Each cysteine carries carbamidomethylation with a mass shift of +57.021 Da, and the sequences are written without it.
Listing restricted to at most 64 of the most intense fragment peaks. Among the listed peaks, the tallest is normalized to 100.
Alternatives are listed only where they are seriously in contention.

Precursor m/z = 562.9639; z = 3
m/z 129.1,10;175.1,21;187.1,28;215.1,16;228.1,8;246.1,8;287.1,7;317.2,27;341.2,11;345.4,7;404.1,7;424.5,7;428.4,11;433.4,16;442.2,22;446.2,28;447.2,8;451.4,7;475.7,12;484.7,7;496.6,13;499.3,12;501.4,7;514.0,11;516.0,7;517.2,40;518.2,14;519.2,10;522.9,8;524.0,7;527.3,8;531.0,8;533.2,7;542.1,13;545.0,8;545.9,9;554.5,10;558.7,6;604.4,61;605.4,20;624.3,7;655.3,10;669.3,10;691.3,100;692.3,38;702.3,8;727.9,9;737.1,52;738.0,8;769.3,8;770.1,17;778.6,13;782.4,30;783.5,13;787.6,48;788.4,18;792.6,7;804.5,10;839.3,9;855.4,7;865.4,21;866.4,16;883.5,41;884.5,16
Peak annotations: y1 +R (175.1); y2 +A (246.1); y3 +A (317.2); y4 +E (446.2); y5 +A (517.2); y6 +S (604.4); y7 +S (691.3); y8 +L (804.5); y15++ (737.1); y16++ +T (787.6); b2 +IT (215.1); b8 (782.4); b9 +T (883.5); y2-H2O (228.1); y16-H2O++ (778.6); b9-H2O (865.4); b9-H2O++ (433.4); a2 (187.1); b4 or b9++ (442.2); y4 iso1 (447.2); y5 iso1 (518.2); y6 iso1 (605.4); y7 iso1 (692.3); b8 iso1 (783.5); b9 iso1 (884.5)
Candidates:
  ITARPGGETLSSAEAAR - 0.99
Elemental formula: C69H119N23O26; Precursor mass error: +0.1 ppm; Explained intensity: 66%; Backbone bonds with an ion: 11 of 16; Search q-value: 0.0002; Source protein: Exodeoxyribonuclease 7 large subunit (xseA, A0ABU5LV44); Location: 406-422; Order taken from the database: A3-E8

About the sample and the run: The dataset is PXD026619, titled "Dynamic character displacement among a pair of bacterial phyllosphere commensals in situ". The study covers Rhizobium sp. Leaf68 and Sphingomonas sp. Leaf257. Two leaf commensal bacteria, Sphingomonas Leaf257 and Rhizobium Leaf68, were recovered from Arabidopsis phyllosphere after mono- or co-colonization and their proteomes compared. Growth on agar served as a reference to in planta conditions. The aim was to test whether co-occurrence shifts proteome allocation. Digestion enzyme: trypsin. The instrument was Orbitrap Fusion, and the fragmentation method was HCD. Expect fragment mass errors of up to 0.5 m/z.